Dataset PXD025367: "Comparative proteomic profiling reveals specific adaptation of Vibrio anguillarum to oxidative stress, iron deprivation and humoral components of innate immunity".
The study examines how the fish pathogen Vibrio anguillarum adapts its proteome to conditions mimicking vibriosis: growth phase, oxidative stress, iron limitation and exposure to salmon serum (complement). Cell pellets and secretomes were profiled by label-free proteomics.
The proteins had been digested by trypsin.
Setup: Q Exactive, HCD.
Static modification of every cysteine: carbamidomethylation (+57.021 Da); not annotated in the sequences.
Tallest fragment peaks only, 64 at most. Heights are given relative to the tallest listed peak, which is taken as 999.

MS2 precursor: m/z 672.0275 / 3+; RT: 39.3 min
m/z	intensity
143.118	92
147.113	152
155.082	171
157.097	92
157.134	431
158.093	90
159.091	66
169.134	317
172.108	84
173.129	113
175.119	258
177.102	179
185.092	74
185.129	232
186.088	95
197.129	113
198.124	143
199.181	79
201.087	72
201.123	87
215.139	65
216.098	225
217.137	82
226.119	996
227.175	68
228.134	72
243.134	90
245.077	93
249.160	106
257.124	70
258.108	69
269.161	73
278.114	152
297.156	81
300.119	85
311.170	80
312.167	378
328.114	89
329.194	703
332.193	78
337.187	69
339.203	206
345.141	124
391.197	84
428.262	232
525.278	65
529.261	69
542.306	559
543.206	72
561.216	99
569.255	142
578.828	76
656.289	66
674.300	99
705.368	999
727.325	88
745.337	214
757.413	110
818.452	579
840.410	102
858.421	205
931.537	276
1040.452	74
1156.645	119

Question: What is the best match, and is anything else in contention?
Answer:
#1 AISQETDIPQILYNVPGR [0.99]

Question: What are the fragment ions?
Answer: y1 = 175.119; y3 = 329.194; y4 = 428.262; y5 = 542.306; y6 = 705.368; y7 = 818.452; y8 = 931.537; y10 = 1156.645; y10²⁺ = 578.828; b2 = 185.129; b5 = 529.261; b7 = 745.337; b8 = 858.421; y1-NH3 = 158.093; y3-NH3 = 312.167; y5-NH3 = 525.278; b7-H2O = 727.325; b8-H2O = 840.410; a2 = 157.134; int(PG) = 155.082; int(VP-CO) = 169.134; int(IS-CO) = 173.129; int(VP) = 197.129; int(PQ-CO) = 198.124; int(IL-CO) = 199.181; int(IS) = 201.123; int(SQ) = 216.098; int(PQ) = 226.119; int(IL) = 227.175; int(QE) = 258.108; int(YN) = 278.114; int(NVP) = 311.170; int(IPQ) = 339.203; int(SQE) = 345.141; int(LYN) = 391.197

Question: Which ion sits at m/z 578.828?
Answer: m/z 578.828 is labelled y10²⁺, which refers to the last 10 residues (PQILYNVPGR), charge 2+.